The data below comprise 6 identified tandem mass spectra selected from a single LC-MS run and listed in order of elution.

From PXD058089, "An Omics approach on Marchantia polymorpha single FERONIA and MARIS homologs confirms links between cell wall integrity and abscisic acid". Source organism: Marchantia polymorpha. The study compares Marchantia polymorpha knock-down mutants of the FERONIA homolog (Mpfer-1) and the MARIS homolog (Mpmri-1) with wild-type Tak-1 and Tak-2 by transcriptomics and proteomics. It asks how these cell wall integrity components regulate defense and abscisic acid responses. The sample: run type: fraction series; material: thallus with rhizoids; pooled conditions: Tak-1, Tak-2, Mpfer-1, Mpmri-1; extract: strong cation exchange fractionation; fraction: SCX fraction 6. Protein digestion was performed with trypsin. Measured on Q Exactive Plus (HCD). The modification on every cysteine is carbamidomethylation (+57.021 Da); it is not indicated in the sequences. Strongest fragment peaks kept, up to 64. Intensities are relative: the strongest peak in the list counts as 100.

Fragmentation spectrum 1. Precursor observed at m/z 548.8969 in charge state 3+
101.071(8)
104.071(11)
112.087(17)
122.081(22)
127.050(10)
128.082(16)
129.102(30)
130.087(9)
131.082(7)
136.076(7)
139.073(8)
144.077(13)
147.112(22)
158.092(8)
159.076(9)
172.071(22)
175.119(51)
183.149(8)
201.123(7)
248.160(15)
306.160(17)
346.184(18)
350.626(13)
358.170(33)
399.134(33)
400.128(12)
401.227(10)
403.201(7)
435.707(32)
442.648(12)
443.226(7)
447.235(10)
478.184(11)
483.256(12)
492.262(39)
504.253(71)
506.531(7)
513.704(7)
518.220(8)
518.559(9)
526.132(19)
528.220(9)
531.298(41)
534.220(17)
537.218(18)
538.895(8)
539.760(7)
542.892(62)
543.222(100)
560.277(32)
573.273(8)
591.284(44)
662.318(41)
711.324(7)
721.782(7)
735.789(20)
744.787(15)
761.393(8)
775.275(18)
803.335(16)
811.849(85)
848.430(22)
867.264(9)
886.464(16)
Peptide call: NGGCDRDSVASGTGNR and a sodium ion in place of a proton (+21.982 Da), position not fixed by the fragments (confidence 0.90)
Ions assigned:
- imm. R-NH3, 112.09
- AS-CO internal, 131.08
- a2+, 144.08
- y1-NH3+, 158.09
- AS internal, 159.08
- b2+, 172.07
- y1+, 175.12
- y3+, 346.18
- b7++, 399.13
- b8++, 442.65
- y4+, 447.24
- y5+, 504.25
- b5+, 526.13
- precursor-H2O+++, 542.89
- precursor-NH3+++, 543.22
- y11++, 560.28
- y6-H2O+, 573.27
- y6+, 591.28
- y7+, 662.32
- b15++, 735.79
- y8+, 761.39
- y9+, 848.43
- b8-NH3+, 867.26

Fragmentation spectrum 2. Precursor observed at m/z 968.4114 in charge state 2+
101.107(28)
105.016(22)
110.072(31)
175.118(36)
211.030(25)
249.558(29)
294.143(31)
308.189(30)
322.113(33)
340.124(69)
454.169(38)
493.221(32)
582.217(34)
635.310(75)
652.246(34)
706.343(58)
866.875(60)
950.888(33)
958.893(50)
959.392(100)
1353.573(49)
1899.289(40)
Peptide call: SDHNQTDNSTEAPTFDR as its M+1 isotope (confidence 0.90)
Mods: none
Explained intensity: 68%
Order not fixed by the main ion series: S1-D2, T6-E11, P13-D16
Ions assigned:
- imm. H, 110.07
- y1+, 175.12
- b3-H2O+, 322.11
- b3+, 340.12
- b4+, 454.17
- b5+, 582.22
- y5+, 635.31
- y6+, 706.34
- y15++, 866.88
- precursor-H2O++, 958.89
- precursor-NH3++, 959.39
- y12+, 1353.57

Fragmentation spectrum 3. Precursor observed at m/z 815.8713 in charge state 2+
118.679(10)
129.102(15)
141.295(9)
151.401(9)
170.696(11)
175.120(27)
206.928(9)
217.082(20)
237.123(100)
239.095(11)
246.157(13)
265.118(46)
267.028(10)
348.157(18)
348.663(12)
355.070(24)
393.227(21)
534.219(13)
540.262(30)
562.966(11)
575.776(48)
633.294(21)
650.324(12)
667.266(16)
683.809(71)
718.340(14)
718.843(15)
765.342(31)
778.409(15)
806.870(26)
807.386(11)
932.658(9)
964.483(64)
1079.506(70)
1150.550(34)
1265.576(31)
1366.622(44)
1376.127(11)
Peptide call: TYTDAN[+0.9840]GEKQEFAR (confidence 0.99)
Mods: deamidation on N6
Explained intensity: 80%
Order not fixed by the main ion series: G7-E8, Q10-E11
Ions assigned:
- y1+, 175.12
- TD internal, 217.08
- a2+, 237.12
- y2+, 246.16
- b2+, 265.12
- b3-H2O+, 348.16
- y3+, 393.23
- b5-H2O+, 534.22
- y9++, 540.26
- y10++, 575.78
- y11++, 633.29
- y5+, 650.32
- b6+, 667.27
- y12++, 683.81
- y13++, 765.34
- y6+, 778.41
- precursor-H2O++, 806.87
- y8+, 964.48
- y9+, 1079.51
- y10+, 1150.55
- y11+, 1265.58
- y12+, 1366.62

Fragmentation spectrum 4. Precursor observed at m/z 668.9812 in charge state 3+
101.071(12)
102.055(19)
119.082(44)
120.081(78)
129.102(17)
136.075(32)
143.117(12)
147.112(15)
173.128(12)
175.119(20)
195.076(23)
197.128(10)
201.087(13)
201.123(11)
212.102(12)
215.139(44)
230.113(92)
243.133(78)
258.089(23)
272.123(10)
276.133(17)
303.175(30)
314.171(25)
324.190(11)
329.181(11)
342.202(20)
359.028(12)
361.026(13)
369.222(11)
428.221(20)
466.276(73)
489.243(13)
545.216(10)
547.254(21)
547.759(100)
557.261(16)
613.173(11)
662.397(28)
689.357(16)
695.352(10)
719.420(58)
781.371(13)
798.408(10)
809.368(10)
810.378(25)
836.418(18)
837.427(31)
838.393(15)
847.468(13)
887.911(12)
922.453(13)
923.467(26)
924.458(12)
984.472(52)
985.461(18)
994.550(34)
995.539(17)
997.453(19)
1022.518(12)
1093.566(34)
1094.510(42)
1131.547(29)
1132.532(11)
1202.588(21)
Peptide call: TQVDSAAEAFGEQLESGHK as its M+1 isotope (confidence 0.99)
Mods: none
Explained intensity: 29%
Order not fixed by the main ion series: T1-Q2, D4-E8, G11-E12, Q13-L14, S16-H18
Ions assigned:
- imm. Q, 101.07
- imm. E, 102.06
- imm. F, 120.08
- y1-H2O+, 129.10
- y1+, 147.11
- b2-H2O+, 212.10
- b2+, 230.11
- AAE internal, 272.12
- AFG internal, 276.13
- b3+, 329.18
- y4+, 428.22
- y5+, 557.26
- y7-NH3+, 781.37
- y7+, 798.41
- y17++, 887.91
- y9+, 984.47
- y10+, 1131.55
- y11+, 1202.59

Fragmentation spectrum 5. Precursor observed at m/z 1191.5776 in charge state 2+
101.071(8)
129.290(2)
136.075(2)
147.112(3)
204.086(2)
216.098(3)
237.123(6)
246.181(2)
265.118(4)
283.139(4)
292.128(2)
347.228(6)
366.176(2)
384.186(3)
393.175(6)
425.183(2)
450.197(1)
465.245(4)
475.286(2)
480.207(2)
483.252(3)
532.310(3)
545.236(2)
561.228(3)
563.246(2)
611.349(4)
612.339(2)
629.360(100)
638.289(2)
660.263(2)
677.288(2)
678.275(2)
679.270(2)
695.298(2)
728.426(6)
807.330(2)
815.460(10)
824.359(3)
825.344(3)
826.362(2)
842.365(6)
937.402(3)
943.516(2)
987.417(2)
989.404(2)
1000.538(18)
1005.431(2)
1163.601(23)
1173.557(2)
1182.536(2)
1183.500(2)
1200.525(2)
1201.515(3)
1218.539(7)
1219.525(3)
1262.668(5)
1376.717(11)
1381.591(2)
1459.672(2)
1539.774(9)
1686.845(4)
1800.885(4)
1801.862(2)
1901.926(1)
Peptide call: TYQSTNFYNVYGQSVPGQTVK as its M+1 isotope (confidence 0.99)
Mods: none
Explained intensity: 89%
Order not fixed by the main ion series: T1-Y2
Ions assigned:
- imm. Q, 101.07
- imm. Y, 136.08
- y1+, 147.11
- QS internal, 216.10
- a2+, 237.12
- y2+, 246.18
- b2+, 265.12
- PGQ internal, 283.14
- YQ internal, 292.13
- y3+, 347.23
- PGQT internal, 384.19
- b3+, 393.18
- NFY internal, 425.18
- STNF internal, 450.20
- y4+, 475.29
- b4+, 480.21
- PGQTV internal, 483.25
- y5+, 532.31
- b5-H2O+, 563.25
- y6-H2O+, 611.35
- y6-NH3+, 612.34
- y6+, 629.36
- b6-H2O+, 677.29
- b6-NH3+, 678.28
- b6+, 695.30
- y7+, 728.43
- y8+, 815.46
- b7-H2O+, 824.36
- b7-NH3+, 825.34
- b7+, 842.37
- y9+, 943.52
- b8-H2O+, 987.42
- y10+, 1000.54
- b8+, 1005.43
- y11+, 1163.60
- b10-H2O+, 1200.53
- b10-NH3+, 1201.52
- b10+, 1218.54
- y12+, 1262.67
- y13+, 1376.72
- b11+, 1381.59
- y14+, 1539.77
- y15+, 1686.85
- y16+, 1800.89
- y17+, 1901.93

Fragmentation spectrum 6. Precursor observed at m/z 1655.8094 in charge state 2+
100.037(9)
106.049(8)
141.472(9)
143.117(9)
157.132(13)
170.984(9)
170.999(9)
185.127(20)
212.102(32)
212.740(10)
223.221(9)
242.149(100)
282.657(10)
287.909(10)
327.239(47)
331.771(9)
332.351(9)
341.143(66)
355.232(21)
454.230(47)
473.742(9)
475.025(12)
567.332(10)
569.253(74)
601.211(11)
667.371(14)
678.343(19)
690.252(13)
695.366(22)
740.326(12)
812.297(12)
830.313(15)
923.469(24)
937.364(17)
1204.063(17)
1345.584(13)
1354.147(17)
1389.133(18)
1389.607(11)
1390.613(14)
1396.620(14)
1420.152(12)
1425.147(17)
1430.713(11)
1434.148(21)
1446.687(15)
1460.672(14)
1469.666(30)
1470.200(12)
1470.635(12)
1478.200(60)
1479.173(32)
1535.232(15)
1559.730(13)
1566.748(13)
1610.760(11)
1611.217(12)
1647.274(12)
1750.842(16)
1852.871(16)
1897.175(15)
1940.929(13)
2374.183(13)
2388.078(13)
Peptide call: ALGLPNEIDGNYLSGVHPELVLASADDETSAAA as its M+1 isotope (confidence 0.90)
Mods: none
Explained intensity: 49%
Order not fixed by the main ion series: A1-L2, P5-E7, I8-D9, G10-S14, G15-H17, P18-A23, S24-A32
Ions assigned:
- a2+, 157.13
- b2+, 185.13
- b3+, 242.15
- a4+, 327.24
- PNE internal, 341.14
- b4+, 355.23
- PNEID internal, 569.25
- a7+, 667.37
- b7-NH3+, 678.34
- b7+, 695.37
- b9+, 923.47
- y10+, 937.36
- y29-NH3++, 1469.67
- y29++, 1478.20
- y16+, 1559.73
- b31-NH3++, 1566.75
- b32++, 1610.76
- b17+, 1750.84
- y19+, 1852.87